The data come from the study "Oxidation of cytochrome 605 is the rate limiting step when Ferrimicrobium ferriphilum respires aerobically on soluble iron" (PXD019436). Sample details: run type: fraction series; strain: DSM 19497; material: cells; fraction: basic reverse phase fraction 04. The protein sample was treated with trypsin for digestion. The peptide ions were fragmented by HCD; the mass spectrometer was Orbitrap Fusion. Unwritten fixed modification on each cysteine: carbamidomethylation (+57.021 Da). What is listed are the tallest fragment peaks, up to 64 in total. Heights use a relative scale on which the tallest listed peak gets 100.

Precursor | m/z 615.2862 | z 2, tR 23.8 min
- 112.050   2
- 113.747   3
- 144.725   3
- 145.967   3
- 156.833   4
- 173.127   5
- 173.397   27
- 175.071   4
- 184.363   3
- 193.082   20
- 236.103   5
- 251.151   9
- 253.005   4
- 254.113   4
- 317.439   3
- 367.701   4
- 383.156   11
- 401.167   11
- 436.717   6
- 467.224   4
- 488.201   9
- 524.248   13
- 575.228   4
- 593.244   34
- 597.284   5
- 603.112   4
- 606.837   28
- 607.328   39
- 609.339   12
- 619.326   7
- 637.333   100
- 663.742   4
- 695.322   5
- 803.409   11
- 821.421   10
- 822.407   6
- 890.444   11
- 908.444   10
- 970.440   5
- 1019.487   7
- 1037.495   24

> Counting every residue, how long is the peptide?
12 residues.

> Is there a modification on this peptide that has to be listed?
No, none.

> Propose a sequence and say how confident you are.
  HITDGLPSSESS (99%)

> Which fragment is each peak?
y2-H2O 175.07
y2 193.08
b2 251.15
b7(2+) 367.70
internal PSSE 401.17
b4 467.22
internal PSSES 488.20
b5 524.25
y6-H2O 575.23
y6 593.24
a6 609.34
b6-H2O 619.33
b6 637.33
b8-H2O 803.41
b8 821.42
b9-H2O 890.44
b9 908.44
b10-H2O 1019.49
b10 1037.50

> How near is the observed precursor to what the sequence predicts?
The computed m/z is 615.2859; the error is therefore +0.6 ppm.

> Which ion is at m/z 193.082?
The peak at m/z 193.082 is the ion y2, which here means the last 2 residues (SS), charge 1+.

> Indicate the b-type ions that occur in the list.
b2, b4, b5, b6, b7, b8, b9 and b10.